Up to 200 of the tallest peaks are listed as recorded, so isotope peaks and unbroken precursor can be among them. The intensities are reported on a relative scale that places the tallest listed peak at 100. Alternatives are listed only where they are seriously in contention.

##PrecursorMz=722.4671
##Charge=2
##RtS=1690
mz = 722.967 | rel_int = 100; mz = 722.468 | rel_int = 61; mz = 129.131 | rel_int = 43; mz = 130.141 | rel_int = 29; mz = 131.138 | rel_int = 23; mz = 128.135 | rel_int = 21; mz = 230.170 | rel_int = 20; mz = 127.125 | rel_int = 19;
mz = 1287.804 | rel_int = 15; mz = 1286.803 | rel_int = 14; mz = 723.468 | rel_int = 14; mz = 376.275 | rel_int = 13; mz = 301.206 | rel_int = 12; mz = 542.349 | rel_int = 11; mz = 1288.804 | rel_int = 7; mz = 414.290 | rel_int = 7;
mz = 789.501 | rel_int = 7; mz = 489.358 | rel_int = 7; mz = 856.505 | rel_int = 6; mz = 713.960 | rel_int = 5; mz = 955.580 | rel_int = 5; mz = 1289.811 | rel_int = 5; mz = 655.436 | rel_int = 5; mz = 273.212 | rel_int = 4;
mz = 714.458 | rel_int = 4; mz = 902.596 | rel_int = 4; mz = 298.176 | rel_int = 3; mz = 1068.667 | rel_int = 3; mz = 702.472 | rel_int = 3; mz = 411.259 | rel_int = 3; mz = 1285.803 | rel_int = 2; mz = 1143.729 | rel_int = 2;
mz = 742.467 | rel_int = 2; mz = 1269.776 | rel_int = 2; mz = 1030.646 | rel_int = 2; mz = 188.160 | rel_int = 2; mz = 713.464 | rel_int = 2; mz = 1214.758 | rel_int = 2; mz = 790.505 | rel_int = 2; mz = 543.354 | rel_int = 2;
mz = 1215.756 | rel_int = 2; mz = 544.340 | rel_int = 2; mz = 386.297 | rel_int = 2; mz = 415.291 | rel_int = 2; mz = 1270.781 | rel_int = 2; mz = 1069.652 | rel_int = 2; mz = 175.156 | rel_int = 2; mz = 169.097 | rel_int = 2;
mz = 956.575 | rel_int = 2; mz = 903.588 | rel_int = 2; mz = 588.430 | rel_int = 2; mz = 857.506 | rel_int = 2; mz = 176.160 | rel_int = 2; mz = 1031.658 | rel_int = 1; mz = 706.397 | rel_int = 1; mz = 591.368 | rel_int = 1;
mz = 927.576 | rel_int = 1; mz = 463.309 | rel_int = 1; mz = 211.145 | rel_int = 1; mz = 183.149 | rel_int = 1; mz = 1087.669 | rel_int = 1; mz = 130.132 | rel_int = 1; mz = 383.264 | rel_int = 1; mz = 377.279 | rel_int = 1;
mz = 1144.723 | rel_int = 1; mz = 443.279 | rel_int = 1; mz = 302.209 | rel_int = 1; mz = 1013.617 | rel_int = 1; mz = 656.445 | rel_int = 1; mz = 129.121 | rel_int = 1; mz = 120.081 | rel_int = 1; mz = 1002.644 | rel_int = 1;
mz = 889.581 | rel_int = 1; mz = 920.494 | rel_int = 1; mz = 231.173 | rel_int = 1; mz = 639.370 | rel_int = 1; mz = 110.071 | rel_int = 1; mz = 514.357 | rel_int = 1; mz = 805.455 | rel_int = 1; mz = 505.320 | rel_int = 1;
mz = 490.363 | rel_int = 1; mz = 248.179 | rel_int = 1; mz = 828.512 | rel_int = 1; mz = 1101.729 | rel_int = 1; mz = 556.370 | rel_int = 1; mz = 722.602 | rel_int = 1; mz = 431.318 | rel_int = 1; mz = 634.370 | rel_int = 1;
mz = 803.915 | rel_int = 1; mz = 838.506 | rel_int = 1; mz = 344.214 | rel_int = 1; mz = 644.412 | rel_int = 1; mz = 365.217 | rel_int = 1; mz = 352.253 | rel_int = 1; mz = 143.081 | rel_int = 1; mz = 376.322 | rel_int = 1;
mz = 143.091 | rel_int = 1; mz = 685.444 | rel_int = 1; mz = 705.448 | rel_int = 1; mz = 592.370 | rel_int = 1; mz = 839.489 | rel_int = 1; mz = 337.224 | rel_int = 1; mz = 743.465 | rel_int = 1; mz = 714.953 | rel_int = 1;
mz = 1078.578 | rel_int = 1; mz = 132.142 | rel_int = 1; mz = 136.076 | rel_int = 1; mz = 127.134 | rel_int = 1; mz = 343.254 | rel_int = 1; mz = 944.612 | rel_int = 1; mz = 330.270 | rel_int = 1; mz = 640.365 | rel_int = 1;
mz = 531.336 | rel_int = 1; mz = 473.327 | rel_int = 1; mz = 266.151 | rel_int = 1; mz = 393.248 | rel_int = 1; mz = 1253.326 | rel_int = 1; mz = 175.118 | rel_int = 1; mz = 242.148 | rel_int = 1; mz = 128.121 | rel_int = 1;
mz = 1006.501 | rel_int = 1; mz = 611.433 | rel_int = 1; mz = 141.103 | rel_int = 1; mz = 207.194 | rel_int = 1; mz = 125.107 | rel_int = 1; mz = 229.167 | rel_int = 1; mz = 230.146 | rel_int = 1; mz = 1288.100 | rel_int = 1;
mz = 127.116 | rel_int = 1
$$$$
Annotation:
376.275 → y1
489.358 → y2
588.430 → y3
702.472 → y4
789.501 → y5
902.596 → y6
1030.646 → y7
1143.729 → y8
301.206 → b1
414.290 → b2
542.349 → b3
655.436 → b4
742.467 → b5
856.505 → b6
955.580 → b7
1068.667 → b8
685.444 → y4-NH3
443.279 → y6-NH3 2+
1013.617 → y7-NH3
838.506 → b6-H2O
839.489 → b6-NH3
273.212 → a1
386.297 → a2
514.357 → a3
828.512 → a6
927.576 → a7
713.464 → precursor-H2O 2+
713.960 → precursor-NH3 2+
722.468 → precursor 2+
242.148 → internal-LQ
230.170 → cleaved tag
127.125 → reporter
127.134 → reporter
128.135 → reporter
129.131 → reporter
130.132 → reporter
130.141 → reporter
131.138 → reporter
132.142 → reporter isotope
231.173 → cleaved tag isotope
302.209 → b1 isotope
377.279 → y1 isotope
415.291 → b2 isotope
490.363 → y2 isotope
543.354 → b3 isotope
656.445 → b4 isotope
714.458 → precursor-NH3 2+ isotope
714.953 → precursor-NH3 2+ 2nd isotope
722.967 → precursor 2+ isotope
723.468 → precursor 2+ 2nd isotope
743.465 → b5 isotope
790.505 → y5 isotope
857.506 → b6 isotope
956.575 → b7 isotope
1031.658 → y7 isotope
1144.723 → y8 isotope
Candidate peptides: {"(+229.16)-ALQLSNVLK(+229.16)": "very strong, 99%"}
Formula: C60[13C]8H120N14[15N]2O17 | Share of listed intensity explained: 80% | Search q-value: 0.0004 | Taxon: Gallus gallus | Observed mass: 1442.920 Da | Order not fixed by the main ion series: none

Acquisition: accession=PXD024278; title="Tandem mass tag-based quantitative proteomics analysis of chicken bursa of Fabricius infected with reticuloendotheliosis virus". Species of origin: Gallus gallus. Sample conditions: strain: specific-pathogen-free chicken; material: bursa of Fabricius; fraction: 5. Peptides were generated by digestion with trypsin. Acquired on Q Exactive Plus with HCD.